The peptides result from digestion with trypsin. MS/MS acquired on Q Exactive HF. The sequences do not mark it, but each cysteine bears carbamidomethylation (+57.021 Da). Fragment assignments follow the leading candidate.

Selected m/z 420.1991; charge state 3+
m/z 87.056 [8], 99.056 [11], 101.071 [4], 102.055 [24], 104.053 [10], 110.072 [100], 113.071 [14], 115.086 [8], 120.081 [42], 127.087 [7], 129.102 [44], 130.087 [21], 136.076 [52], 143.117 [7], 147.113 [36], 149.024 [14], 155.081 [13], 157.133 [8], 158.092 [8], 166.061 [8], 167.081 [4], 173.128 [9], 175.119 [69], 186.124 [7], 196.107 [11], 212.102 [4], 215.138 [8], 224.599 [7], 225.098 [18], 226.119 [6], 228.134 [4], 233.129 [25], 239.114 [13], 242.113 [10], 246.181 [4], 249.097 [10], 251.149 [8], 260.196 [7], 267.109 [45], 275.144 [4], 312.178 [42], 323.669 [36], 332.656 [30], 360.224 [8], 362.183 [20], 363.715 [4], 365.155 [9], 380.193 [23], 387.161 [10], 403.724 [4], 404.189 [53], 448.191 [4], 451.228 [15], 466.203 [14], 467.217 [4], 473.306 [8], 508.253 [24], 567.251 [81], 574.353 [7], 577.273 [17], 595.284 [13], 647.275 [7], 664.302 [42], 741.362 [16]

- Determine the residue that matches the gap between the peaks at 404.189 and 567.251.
  It works out to 163.062, which fits tyrosine (Y) (residue mass 163.063).

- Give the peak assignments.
  175.119 -> y1 +R, 404.189 -> y3 +ND, 567.251 -> y4 +Y, 664.302 -> y5 +P, 332.656 -> y5++, 267.109 -> b2 +HE, 380.193 -> b3 +L, 451.228 -> b4 +A, 226.119 -> b4++, 508.253 -> b5 +G, 595.284 -> b6 +S, 158.092 -> y1-NH3, 387.161 -> y3-NH3, 647.275 -> y5-NH3, 249.097 -> b2-H2O, 362.183 -> b3-H2O, 577.273 -> b6-H2O, 239.114 -> a2, 242.113 -> int(GSP), 87.056 -> imm N, 102.055 -> imm E, 110.072 -> imm H, 136.076 -> imm Y

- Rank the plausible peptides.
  {"HELAGSPYNDR": "99%"}